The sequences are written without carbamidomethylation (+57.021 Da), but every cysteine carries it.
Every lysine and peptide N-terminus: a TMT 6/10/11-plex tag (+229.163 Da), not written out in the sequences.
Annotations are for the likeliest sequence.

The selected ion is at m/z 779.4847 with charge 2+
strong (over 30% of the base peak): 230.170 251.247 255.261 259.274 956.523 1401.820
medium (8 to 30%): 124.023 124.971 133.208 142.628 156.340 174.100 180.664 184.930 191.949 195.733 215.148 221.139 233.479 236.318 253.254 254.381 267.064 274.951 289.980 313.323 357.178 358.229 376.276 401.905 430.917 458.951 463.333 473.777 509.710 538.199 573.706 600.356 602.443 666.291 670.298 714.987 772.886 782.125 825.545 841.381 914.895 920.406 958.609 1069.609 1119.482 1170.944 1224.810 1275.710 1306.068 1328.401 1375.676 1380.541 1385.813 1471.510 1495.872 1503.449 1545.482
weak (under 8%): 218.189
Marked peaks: 376.276 is y1+ +K | 602.443 is y3+ +LL | 958.609 is y6+ +LQD | 358.229 is b1+ +Q | 600.356 is b3+ +LE | 956.523 is b6+ +LQD | 1069.609 is b7+ +L | 230.170 is cleaved tag
Possible identities:
1. QLELQDLLK, probability 0.90
Modifications: only the fixed ones
Chemical formula: C65[13C]8H126N14[15N]2O20
Matched intensity: 18%
Bonds covered: 5 of 8
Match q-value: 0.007
From protein: Centriolin (MGAL_10B019106, A0A8B6DEI8)
Position in protein: 2185-2193
Taxon: Mytilus galloprovincialis
Order not shown by the fragments: L2-E3, L4-D6

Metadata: Origin (species): Mytilus galloprovincialis. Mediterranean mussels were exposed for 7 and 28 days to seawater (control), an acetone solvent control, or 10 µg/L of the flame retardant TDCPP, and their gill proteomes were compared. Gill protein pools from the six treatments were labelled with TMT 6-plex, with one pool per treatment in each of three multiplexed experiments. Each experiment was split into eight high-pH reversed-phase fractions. Recorded for this sample: run type: fraction series; material: gills; mixed conditions: control, solvent control (acetone) and TDCPP 10 µg/L at 7 and 28 days; extract: high pH reversed-phase peptide fraction; fraction: fraction 5. The peptides result from digestion with trypsin. Data were collected on LTQ Orbitrap Elite.